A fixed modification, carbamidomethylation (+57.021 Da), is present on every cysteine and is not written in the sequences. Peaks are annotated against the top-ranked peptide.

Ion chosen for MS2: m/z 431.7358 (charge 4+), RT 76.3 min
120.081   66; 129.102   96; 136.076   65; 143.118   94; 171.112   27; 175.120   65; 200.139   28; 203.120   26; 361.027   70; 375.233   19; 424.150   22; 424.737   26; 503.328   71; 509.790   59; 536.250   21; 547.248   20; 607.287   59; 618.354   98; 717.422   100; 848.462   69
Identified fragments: 175.120 is y(1), 375.233 is y(3), 503.328 is y(4), 618.354 is y(5), 717.422 is y(6), 848.462 is y(7), 424.737 is y(7)²⁺, 509.790 is y(9)²⁺, 536.250 is b(4), 607.287 is b(5), 143.118 is internal AV-CO, 171.112 is internal AV, 120.081 is immonium F
Possible peptides:
* KMFEAVGLMVDKLSR (confidence 0.99)
PTMs: none
Formula: C76H130N20O21S2
Calculated mass: 1722.9161 Da
Precursor mass error: -1.2 ppm
Explained intensity: 70%
Bond coverage: 9 of 14
Protein's organism: Streptococcus mutans
Residues the ladder does not order: K1-E4, G7-L8, L13-S14

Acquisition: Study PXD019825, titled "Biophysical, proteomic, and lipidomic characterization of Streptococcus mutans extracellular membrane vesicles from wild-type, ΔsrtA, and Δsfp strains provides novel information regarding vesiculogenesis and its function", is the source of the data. The biological source of the sample is Streptococcus mutans serotype C. Sample details: material: cytoplasmic membrane; medium: Terleckyj defined medium; genotype: srtA deletion. The proteins had been digested by trypsin. The data come from Q Exactive HF.